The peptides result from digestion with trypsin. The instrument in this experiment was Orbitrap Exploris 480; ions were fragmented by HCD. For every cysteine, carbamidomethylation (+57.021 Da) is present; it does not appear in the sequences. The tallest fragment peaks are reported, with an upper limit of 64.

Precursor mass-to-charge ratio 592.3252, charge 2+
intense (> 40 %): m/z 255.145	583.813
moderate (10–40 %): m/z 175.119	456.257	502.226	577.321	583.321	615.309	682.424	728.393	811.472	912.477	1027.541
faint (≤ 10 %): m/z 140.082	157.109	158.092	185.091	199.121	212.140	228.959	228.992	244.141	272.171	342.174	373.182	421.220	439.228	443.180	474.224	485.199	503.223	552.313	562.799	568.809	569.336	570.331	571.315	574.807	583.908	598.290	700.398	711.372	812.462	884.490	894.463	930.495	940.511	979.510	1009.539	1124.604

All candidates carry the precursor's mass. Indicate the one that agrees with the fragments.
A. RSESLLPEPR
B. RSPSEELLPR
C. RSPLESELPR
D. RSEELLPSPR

Candidate D, RSEELLPSPR. Match counts for b and y ions: 9 for A, 7 for B, 8 for C and 15 for D.

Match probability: 0.99
Matched peaks:
y1-H2O	157.109
y1-NH3	158.092
y1	175.119
internal PS	185.091
b2	244.141
y2-NH3	255.145
y2	272.171
y3-NH3	342.174
b3	373.182
y4-NH3	439.228
y4	456.257
b4-NH3	485.199
b4	502.226
y5-NH3	552.313
y5	569.336
p-H2O^2	583.321
p-NH3^2	583.813
b5	615.309
y6	682.424
a6	700.398
b6-NH3	711.372
b6	728.393
y7	811.472
b8-H2O	894.463
b8	912.477
y8	940.511
b9	1009.539
y9	1027.541